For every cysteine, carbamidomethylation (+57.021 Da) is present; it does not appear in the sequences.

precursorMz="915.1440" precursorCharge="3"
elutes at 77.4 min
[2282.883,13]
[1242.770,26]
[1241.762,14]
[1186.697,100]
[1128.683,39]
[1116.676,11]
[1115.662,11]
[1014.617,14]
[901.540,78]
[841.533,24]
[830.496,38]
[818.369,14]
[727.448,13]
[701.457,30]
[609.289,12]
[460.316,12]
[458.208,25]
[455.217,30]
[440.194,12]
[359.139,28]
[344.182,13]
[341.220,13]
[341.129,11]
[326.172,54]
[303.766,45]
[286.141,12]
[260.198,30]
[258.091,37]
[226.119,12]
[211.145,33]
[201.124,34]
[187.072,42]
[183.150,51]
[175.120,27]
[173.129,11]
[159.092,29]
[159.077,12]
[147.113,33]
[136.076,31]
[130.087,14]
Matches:
  GEVPCTVTTASPLDEATLAELQTVLK (confidence 90%)
Chemical formula: C118H199N29O43S; Theoretical neutral mass: 2742.3997 Da; Precursor mass error: +3.8 ppm; Intensity explained: 53%; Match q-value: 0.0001; From protein: ATP synthase peripheral stalk subunit OSCP, mitochondrial (ATP5PO, A0A9L0SXV8); Precursor neutral mass: 2742.410 Da; Order taken from the database: G1-E2, P4-E15, L21-Q22, T23-V24
Matched peaks: {"130.09": "y1-NH3", "147.11": "y1", "159.08": "a2", "187.07": "b2", "260.20": "y2", "286.14": "b3", "326.17": "int(EVP)", "341.13": "int(PCT-H2O)", "359.14": "int(PCT)", "455.22": "int(PLDE)", "458.21": "int(VPCT)", "460.32": "y4", "701.46": "y6", "830.50": "y7", "901.54": "y8", "1014.62": "y9", "1115.66": "y10", "1186.70": "y11"}

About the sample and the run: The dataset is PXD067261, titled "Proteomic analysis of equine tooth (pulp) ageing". The sample material stems from Equus caballus. Digest: trypsin. The instrument used was Q Exactive HF.